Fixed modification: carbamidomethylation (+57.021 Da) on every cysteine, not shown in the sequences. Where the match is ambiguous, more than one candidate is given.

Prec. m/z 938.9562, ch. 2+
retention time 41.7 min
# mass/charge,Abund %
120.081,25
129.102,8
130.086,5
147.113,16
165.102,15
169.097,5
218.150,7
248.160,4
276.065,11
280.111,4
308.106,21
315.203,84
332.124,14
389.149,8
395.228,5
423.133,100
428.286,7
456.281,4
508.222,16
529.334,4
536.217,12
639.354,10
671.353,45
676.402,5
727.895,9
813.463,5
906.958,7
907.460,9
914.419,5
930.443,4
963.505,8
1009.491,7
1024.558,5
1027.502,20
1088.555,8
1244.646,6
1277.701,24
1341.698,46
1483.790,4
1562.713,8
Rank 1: FCDLPGVM(ox)QHFTIPAK
How sure: secure, 99%
Alternative assignments: none found
Chemical formula: C85H129N21O23S2; Theoretical neutral mass: 1875.9012 Da; Intensity explained: 86%; Bonds covered: 12 of 15; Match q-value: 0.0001; Protein: Glutamine synthetase (glnA, D6AXW4); Stretches of unproven order: F1-C2, G6-V7, M8-Q9
Fragment annotation: 147.11 (y1 +K), 218.15 (y2 +A), 315.20 (y3 +P), 428.29 (y4 +I), 529.33 (y5 +T), 676.40 (y6 +F), 813.46 (y7 +H), 1088.56 (y9 +M(ox)Q), 1244.65 (y11 +GV), 1341.70 (y12 +P), 671.35 (y12^2), 727.90 (y13^2 +L), 308.11 (b2 +FC), 423.13 (b3 +D), 536.22 (b4 +L), 1562.71 (b13), 129.10 (y1-H2O), 130.09 (y1-NH3), 1024.56 (y9-CH4SO), 1277.70 (y12-CH4SO), 639.35 (y12-CH4SO^2), 280.11 (a2), 508.22 (a4), 906.96 (precursor-CH4SO^2), 930.44 (precursor-NH3^2), 169.10 (int. PA), 276.07 (int. CD), 389.15 (int. CDL), 120.08 (imm. F), 907.46 (precursor-CH4SO^2+i)

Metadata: The proteins underwent trypsin digestion. Which instrument and fragmentation? Orbitrap Exploris 480 and HCD.